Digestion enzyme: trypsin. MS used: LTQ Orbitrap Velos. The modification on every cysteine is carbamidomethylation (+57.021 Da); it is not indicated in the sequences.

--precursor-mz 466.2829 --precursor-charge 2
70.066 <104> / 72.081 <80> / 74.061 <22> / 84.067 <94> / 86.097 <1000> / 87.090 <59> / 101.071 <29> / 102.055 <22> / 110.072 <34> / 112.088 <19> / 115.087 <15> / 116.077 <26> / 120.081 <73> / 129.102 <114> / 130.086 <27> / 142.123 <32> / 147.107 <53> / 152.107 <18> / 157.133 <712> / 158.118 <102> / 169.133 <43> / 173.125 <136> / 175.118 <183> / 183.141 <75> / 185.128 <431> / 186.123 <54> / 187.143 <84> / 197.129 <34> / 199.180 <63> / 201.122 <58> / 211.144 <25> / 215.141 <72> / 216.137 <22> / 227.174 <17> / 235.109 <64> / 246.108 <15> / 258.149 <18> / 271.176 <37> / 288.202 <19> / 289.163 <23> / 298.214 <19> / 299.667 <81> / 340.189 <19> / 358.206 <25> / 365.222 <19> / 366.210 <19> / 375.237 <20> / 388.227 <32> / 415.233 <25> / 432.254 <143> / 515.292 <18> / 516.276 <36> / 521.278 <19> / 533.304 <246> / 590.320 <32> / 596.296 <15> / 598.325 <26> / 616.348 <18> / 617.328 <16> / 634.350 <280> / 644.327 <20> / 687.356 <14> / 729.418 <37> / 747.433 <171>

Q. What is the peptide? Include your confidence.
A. ALLTTGSLR
Certainty: firm, 99%

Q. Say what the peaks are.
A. {"immonium L/I": 86.10, "a2": 157.13, "b2": 185.13, "y6": 634.35, "y5": 533.30, "y1": 175.12, "y7": 747.43, "y4": 432.25, "LL-CO internal": 199.18, "SL internal": 201.12, "y7-H2O": 729.42, "y2-NH3": 271.18, "y5-NH3": 516.28, "y4-NH3": 415.23, "y3-NH3": 358.21, "immonium T": 74.06, "y3": 375.24, "immonium R-NH3": 112.09, "y2": 288.20, "b3": 298.21, "y5-H2O²⁺": 258.15, "y5-H2O": 515.29, "LL internal": 227.17, "y6-NH3": 617.33, "TGS internal": 246.11}

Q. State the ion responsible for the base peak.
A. What appears at m/z 86.097 is immonium L/I, namely the immonium ion of leucine or isoleucine.

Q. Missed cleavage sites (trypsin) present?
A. Zero missed sites.

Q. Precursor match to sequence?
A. The m/z calculates to 466.2822, so the error is +1.5 ppm.

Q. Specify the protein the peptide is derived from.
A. Synaptojanin-1 (Synj1, Q8CHC4), residues 495 to 503.